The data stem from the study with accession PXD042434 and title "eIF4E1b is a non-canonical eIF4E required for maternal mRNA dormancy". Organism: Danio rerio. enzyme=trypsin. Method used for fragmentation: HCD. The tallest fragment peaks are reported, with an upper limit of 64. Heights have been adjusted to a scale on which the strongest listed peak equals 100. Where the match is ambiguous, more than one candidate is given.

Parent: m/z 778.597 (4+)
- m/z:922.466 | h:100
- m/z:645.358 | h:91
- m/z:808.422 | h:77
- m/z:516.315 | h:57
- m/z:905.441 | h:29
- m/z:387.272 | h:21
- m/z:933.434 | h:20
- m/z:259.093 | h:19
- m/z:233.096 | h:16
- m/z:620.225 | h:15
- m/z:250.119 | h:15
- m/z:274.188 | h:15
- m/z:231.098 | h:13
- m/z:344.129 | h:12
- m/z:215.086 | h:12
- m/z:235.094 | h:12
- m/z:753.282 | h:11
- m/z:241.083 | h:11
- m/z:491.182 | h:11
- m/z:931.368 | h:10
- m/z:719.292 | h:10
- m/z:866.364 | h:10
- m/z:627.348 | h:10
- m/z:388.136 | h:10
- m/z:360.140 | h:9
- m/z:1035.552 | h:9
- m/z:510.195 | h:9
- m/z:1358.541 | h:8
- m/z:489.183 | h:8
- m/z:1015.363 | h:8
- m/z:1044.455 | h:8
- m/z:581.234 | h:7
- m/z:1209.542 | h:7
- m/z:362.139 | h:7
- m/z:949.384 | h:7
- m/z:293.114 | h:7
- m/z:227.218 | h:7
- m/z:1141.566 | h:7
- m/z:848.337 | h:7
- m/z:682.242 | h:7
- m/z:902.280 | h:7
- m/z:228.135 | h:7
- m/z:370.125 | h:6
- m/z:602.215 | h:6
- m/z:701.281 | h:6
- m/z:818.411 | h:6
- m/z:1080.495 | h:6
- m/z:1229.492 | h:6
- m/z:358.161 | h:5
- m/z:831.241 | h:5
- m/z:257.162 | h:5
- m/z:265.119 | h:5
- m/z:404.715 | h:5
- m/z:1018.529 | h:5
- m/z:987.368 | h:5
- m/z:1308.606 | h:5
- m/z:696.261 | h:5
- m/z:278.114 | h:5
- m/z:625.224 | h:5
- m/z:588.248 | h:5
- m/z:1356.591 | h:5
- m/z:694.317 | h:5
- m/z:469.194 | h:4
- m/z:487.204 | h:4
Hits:
#1 MTEEEVETLLAGHEDAN[+0.9840]GC[+45.9877]INYEELVR, probable, 85%
Precursor neutral mass: 3110.359 Da
Marked peaks:
215.086,b2-H2O
228.135,IN internal
231.098,TE internal
233.096,b2
241.083,EE-H2O internal
250.119,NY-CO internal
257.162,y2-NH3
259.093,EE internal
265.119,YE-CO internal
274.188,y2
278.114,NY internal
293.114,YE internal
344.129,b3-H2O
358.161,EEV internal
360.140,TEE internal
362.139,b3
370.125,EEE-H2O internal
387.272,y3
388.136,EEE internal
404.715,y6++
487.204,EEEV internal
489.183,TEEE internal
491.182,b4
516.315,y4
602.215,b5-H2O
620.225,b5
627.348,y5-H2O
645.358,y5
701.281,b6-H2O
719.292,b6
808.422,y6
848.337,b7
905.441,y7-NH3
922.466,y7
931.368,b8-H2O
949.384,b8
1018.529,y8-NH3
1035.552,y8
1044.455,b9-H2O
1356.591,y11